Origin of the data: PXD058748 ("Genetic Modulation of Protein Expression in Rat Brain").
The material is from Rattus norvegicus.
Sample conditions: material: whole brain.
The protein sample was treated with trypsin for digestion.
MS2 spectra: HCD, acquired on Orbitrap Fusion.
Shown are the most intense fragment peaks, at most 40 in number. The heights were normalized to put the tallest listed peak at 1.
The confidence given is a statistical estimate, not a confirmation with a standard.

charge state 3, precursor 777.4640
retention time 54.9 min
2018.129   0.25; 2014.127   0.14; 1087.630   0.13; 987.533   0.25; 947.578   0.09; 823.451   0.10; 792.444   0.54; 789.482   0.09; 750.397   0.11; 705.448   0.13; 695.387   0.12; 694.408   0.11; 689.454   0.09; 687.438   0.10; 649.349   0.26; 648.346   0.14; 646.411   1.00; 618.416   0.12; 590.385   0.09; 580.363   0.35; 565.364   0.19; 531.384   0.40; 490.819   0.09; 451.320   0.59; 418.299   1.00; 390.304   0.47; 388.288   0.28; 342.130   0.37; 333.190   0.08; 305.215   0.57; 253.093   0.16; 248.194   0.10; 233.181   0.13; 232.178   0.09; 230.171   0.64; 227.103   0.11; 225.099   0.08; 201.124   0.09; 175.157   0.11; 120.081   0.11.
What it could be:
#1 [+304.2071]-IISSIEQK[+304.2071]EENK[+304.2071] (prob. 0.99)
Molecular formula: C84[13C]21H179N19[15N]6O32
Error: +1.2 ppm
Explained intensity: 39%
Taxon: Rattus norvegicus
Order taken from the database: I5-E6, Q7-K8
Peak labels: whole tag at 305.215, a1 at 390.304, b1 at 418.299, y1 at 451.320, b2 at 531.384, y2 at 565.364, b3 at 618.416, b4-H2O at 687.438, y3 at 694.408, b4 at 705.448, y4 at 823.451, b6 at 947.578
Probably mixed in: [+304.2071]-LLDPEDISVDHPDEK[+304.2071], 3+, precursor 777.42. Ions: y2 at 580.363, b3 at 646.411, y3 at 695.387, y4 at 792.444, b6 at 987.533